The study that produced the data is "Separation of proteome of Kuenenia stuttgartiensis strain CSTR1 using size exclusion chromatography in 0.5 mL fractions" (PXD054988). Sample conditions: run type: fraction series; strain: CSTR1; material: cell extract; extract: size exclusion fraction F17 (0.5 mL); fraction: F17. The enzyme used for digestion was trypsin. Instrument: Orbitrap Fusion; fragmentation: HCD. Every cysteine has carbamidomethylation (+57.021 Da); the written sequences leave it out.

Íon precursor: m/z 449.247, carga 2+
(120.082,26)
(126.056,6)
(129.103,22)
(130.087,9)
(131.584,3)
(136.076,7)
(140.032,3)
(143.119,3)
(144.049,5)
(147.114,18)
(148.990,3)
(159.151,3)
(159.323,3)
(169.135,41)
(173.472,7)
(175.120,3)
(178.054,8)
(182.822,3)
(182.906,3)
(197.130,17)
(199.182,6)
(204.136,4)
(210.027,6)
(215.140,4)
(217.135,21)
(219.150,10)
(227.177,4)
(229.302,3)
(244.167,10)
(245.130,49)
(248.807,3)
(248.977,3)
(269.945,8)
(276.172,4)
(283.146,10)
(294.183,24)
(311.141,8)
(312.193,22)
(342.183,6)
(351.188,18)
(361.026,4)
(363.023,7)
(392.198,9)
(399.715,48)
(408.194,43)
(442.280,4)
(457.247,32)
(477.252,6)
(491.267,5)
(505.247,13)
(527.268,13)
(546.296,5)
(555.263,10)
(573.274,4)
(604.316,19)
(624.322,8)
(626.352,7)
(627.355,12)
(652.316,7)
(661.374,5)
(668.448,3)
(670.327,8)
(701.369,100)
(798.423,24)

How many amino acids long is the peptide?
7 amino acid residues.

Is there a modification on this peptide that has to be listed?
Nope.

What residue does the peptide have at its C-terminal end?
Lysine (K).

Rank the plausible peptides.
VPPFYFK
Chance of being right: 99%

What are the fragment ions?
701.369 -> y5, 245.130 -> internal PF, 399.715 -> y6(2+), 408.194 -> internal PFY, 169.135 -> a2, 457.247 -> y3, 120.082 -> immonium F, 798.423 -> y6, 294.183 -> b3, 129.103 -> y1-H2O, 217.135 -> internal PF-CO, 604.316 -> b5, 351.188 -> y5(2+), 147.114 -> y1, 197.130 -> b2, 505.247 -> internal PPFY, 283.146 -> internal FY-CO, 555.263 -> internal PFYF, 130.087 -> y1-NH3, 311.141 -> internal FY, 652.316 -> internal PPFYF, 136.076 -> immonium Y, 342.183 -> internal PPF, 276.172 -> b3-H2O

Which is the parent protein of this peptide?
TldE/PmbA protein, part of proposed TldE/TldD proteolytic complex (KsCSTR_33570, Q1Q4D3, Kuenenia stuttgartiensis), residues 422 to 428 (shared; other genes: 1).

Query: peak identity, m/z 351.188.
That peak, m/z 351.188, is y5(2+): the last 5 residues (PFYFK), charge 2+.

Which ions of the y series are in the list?
y1, y3, y5 and y6.